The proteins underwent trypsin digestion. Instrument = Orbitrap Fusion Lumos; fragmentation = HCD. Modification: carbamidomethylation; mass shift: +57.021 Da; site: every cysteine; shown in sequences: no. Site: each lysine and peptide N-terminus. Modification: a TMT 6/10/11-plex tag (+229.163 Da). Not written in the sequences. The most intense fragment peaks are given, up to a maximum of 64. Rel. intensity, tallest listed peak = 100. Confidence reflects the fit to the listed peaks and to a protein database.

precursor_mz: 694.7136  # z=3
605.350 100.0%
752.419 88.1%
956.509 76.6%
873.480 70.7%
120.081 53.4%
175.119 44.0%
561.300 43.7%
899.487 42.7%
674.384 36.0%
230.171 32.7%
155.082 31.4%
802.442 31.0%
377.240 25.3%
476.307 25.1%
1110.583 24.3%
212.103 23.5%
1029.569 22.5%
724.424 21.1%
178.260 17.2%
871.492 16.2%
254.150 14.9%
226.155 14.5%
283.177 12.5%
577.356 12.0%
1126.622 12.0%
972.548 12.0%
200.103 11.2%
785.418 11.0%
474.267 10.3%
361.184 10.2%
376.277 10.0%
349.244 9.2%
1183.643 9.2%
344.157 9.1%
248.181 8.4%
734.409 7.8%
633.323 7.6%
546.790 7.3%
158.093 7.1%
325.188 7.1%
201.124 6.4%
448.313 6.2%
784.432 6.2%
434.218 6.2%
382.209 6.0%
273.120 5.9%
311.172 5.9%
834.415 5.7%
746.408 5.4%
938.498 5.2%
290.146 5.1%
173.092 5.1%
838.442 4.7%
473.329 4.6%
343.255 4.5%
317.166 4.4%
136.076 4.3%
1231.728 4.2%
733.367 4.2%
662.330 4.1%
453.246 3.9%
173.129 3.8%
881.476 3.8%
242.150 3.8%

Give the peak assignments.
175.119: y1 +R, 290.146: y2 +D, 361.184: y3 +A, 474.267: y4 +I, 561.300: y5 +S, 674.384: y6 +L, 802.442: y7 +Q, 873.480: y8 +A, 972.548: y9 +V, 1029.569: y10 +G, 1126.622: y11 +P, 1183.643: y12 +G, 377.240: b1 +F, 476.307: b2 +V, 605.350: b3 +E, 752.419: b4 +F, 899.487: b5 +F, 956.509: b6 +G, 1110.583: b8 +PG, 158.093: y1-NH3, 273.120: y2-NH3, 344.157: y3-NH3, 784.432: y7-H2O, 785.418: y7-NH3, 734.409: b4-H2O, 881.476: b5-H2O, 938.498: b6-H2O, 349.244: a1, 448.313: a2, 577.356: a3, 724.424: a4, 871.492: a5, 155.082: internal GP, 173.129: internal LS-CO, 200.103: internal AQ, 201.124: internal LS, 212.103: internal GPG, 242.150: internal QL, 254.150: internal PGV, 311.172: internal GPGV, 325.188: internal PGVA, 453.246: internal PGVAQ, 120.081: imm(F), 230.171: cleaved tag

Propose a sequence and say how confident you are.
FVEFFGPGVAQLSIADR (confidence 99%)

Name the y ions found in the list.
y1, y2, y3, y4, y5, y6, y7, y8, y9, y10, y11 and y12.

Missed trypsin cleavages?
Missed cleavages: none.